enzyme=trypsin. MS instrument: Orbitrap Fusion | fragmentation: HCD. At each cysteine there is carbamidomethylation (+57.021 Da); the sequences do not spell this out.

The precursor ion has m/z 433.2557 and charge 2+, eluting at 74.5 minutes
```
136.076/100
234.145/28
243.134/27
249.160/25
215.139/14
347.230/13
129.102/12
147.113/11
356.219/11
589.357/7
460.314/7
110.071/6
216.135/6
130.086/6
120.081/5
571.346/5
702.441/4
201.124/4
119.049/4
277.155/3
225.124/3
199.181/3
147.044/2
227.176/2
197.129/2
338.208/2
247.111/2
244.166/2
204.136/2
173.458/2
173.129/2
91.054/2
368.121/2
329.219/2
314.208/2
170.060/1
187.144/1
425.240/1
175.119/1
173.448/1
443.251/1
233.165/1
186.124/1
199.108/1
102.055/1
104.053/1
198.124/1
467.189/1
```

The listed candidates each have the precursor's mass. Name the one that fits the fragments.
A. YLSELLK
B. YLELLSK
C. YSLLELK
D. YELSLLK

B

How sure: firm, 98%
Fragment annotation:
102.055: immonium E
129.102: y1-H2O
130.086: y1-NH3
136.076: immonium Y
147.113: y1
173.129: internal-LS-CO
199.181: internal-LL-CO
201.124: internal-LS
215.139: internal-LE-CO
216.135: y2-H2O
225.124: internal-LE-H2O
227.176: internal-LL
234.145: y2
243.134: internal-LE
249.160: a2
277.155: b2
314.208: internal-LLS
329.219: y3-H2O
338.208: internal-LEL-H2O
347.230: y3
356.219: internal-LEL
443.251: internal-ELLS
460.314: y4
571.346: y5-H2O
589.357: y5
702.441: y6